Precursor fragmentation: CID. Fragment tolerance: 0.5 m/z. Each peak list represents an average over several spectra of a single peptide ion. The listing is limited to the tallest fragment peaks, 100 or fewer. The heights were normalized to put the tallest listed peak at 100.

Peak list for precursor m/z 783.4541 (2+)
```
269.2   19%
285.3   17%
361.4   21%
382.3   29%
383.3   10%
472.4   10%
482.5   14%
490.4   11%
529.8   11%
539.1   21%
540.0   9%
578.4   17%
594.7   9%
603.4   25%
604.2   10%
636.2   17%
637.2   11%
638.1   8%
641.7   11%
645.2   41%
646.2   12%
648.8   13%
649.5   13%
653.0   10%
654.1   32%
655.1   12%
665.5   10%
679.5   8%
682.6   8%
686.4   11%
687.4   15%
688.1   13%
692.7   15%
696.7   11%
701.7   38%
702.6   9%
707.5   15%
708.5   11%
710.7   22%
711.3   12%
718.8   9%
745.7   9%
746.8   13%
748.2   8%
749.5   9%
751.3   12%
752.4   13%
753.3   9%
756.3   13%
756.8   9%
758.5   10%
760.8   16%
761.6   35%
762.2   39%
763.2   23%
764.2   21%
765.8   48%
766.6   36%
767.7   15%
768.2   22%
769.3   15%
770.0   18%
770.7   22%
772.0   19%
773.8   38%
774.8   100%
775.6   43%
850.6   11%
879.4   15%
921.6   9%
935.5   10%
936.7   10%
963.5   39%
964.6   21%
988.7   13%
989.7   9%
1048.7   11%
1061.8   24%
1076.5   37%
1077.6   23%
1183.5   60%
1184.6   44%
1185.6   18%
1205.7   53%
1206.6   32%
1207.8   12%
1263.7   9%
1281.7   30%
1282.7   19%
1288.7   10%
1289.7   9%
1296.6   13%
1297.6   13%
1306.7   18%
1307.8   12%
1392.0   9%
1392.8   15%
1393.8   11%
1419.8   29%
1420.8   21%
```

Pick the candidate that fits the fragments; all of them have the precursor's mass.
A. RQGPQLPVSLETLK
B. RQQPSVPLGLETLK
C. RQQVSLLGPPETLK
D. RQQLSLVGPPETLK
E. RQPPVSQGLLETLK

RQPPVSQGLLETLK, candidate E.

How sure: high
Ion assignments: p-H2O++ = 774.8, b11 = 1205.7, b9 = 963.5, b10 = 1076.5, b11 isotope = 1206.6, b12++ = 654.1, y12 = 1281.7, b13 = 1419.8, b3 = 382.3, y5 = 603.4, b10 isotope = 1077.6, b9 isotope = 964.6, b13 isotope = 1420.8, y12 isotope = 1282.7, b12 = 1306.7, b2 = 285.3, b5 = 578.4, y13-NH3 = 1392.8, y9 = 988.7, b12 isotope = 1307.8, y4 = 490.4, y13-NH3 isotope = 1393.8, b12-H2O = 1288.7, b3 isotope = 383.3, b6 = 665.5, y9 isotope = 989.7, y12-H2O = 1263.7